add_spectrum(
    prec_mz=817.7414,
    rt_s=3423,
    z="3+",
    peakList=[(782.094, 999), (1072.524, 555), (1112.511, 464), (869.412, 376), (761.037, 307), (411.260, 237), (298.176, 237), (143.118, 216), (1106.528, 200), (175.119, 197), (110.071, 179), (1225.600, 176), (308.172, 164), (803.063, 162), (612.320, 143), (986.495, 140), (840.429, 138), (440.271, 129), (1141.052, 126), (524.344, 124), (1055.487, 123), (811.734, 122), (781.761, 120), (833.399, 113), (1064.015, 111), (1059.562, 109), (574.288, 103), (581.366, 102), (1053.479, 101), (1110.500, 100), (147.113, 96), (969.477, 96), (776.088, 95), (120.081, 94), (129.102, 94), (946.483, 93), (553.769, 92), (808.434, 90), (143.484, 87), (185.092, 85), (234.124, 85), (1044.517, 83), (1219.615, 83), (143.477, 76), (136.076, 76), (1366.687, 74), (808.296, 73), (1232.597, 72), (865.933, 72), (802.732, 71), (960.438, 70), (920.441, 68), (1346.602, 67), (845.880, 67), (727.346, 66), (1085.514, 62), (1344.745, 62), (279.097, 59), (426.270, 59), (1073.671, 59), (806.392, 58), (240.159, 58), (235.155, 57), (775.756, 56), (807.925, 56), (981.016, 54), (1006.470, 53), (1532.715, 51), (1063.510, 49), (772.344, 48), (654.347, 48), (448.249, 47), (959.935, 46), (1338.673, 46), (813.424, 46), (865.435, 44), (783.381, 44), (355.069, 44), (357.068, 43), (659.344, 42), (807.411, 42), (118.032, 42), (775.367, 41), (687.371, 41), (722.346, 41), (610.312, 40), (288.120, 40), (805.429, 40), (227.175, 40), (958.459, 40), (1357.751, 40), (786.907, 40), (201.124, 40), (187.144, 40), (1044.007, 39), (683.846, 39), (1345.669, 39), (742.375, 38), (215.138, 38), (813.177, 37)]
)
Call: IH[Carbamidomethyl]GDLESYIFLHELDGDKHR
Confidence in the match: tentative, 60%
Close rivals: [Carbamidomethyl]-IHGDLESYIFLHELDGDKHR [doubtful, 15%]
Measured neutral mass: 2450.202 Da
Identified fragments for the first candidate:
175.119	y1
440.271	y3
612.320	y5
727.346	y6
840.429	y7
969.477	y8
1106.528	y9
553.769	y9²⁺
1219.615	y10
610.312	y10²⁺
1366.687	y11
683.846	y11²⁺
865.435	y14²⁺
986.495	y16²⁺
1044.007	y17²⁺
1072.524	y18²⁺
308.172	b2
722.346	b6
1085.514	b9
1232.597	b10
1345.669	b11
806.392	b13²⁺
920.441	b15²⁺
1006.470	b17²⁺
1063.510	y18-H2O²⁺
1064.015	y18-NH3²⁺
811.734	prec-H2O³⁺
110.071	imm(H)
120.081	imm(F)
136.076	imm(Y)
865.933	y14²⁺ M+1
1044.517	y17²⁺ M+1

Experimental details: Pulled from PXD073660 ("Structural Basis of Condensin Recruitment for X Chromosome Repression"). Sampled organism(s): Caenorhabditis elegans. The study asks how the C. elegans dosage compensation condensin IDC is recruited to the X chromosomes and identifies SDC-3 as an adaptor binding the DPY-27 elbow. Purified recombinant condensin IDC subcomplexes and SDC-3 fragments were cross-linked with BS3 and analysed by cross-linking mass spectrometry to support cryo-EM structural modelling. Experimental condition: treatment: BS3 cross-linking; dose: 0.5 mM BS3; extract: in-gel trypsin digest of cross-linked bands. The digestion used trypsin. Instrument used: Orbitrap Ascend.